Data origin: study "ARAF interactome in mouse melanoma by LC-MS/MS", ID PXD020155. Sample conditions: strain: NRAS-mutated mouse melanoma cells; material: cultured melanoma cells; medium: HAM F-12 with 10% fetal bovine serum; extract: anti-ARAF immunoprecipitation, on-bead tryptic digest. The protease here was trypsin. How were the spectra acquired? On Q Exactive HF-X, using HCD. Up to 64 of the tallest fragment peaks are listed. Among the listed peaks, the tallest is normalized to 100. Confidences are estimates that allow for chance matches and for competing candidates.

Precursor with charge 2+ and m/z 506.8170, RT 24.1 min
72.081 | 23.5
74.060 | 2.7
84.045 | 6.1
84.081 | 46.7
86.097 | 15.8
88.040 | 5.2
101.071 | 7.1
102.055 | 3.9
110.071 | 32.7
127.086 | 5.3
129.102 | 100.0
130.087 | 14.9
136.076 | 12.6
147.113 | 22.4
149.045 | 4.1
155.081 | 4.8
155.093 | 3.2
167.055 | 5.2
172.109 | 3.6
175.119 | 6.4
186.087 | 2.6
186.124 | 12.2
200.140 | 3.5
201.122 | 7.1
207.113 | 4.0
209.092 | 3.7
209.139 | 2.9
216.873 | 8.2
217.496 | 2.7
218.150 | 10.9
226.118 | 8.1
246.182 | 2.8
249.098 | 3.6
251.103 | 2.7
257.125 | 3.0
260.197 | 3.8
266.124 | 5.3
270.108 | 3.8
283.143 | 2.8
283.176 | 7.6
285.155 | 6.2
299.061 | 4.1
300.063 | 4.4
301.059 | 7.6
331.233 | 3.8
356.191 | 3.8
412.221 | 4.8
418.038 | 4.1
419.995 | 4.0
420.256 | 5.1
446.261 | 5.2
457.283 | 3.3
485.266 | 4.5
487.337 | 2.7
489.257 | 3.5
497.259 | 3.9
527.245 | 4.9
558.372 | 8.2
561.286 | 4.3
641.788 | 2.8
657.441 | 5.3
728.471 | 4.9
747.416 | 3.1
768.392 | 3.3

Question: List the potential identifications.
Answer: VGQAVALRAK
Chance of being right: 0.99
Lower-ranked matches: -

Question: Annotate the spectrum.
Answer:
- a_2, 129.10
- Imm-K-NH3, 84.08
- Imm-V, 72.08
- y_1, 147.11
- Imm-L/I, 86.10
- y_1-NH3, 130.09
- y_2, 218.15
- y_5, 558.37
- y_2-NH3, 201.12
- Imm-Q, 101.07
- b_3, 285.16
- Imm-Q-NH3, 84.05
- y_6, 657.44
- y_8-NH3^2, 420.26
- y_7, 728.47
- b_4, 356.19
- y_2-H2O, 200.14
- y_9^2, 457.28
- int GQA, 257.13
- y_4, 487.34
- int GQ, 186.09

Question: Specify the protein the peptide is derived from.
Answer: C-terminal-binding protein 1 (Ctbp1, O88712), residues 185 to 194.

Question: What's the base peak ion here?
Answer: m/z 129.102, ion a_2, the first 2 residues (VG), charge 1+, minus CO.